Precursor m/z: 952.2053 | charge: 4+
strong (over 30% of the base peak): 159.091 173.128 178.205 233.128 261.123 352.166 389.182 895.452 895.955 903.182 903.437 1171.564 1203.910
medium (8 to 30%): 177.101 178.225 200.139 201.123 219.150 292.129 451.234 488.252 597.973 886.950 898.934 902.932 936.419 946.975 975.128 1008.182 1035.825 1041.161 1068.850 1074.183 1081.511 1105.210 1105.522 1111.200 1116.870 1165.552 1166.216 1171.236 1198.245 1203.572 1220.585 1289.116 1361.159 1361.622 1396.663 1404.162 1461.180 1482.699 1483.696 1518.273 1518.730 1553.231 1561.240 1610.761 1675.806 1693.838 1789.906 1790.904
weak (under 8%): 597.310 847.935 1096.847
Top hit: GFFVAGPSRYTC[+57.0215]QGNSWTPPISNSLTC[+57.0215]EKDSLTK (prob. 0.60)
Measured neutral mass: 3804.792 Da
Fragment matches: 159.091 = W immonium, 177.101 = a2, 352.166 = b3, 451.234 = b4, 597.310 = y16^3+, 886.950 = y16-NH3^2+, 895.452 = y16^2+, 895.955 = y16^2+ isotope, 1081.511 = y9, 1220.585 = b33^3+, 1482.699 = y13, 1483.696 = y13 isotope, 1675.806 = y15-NH3, 1789.906 = y16

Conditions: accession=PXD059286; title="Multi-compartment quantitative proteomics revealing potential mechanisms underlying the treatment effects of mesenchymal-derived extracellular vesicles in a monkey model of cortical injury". The sample derives from Macaca mulatta. Conditions of this sample: material: depleted plasma; health: cortical injury of primary motor cortex; time: 14 days after injury (before second infusion). Proteins were subjected to digestion with trypsin. Acquired on Orbitrap Fusion Lumos with HCD.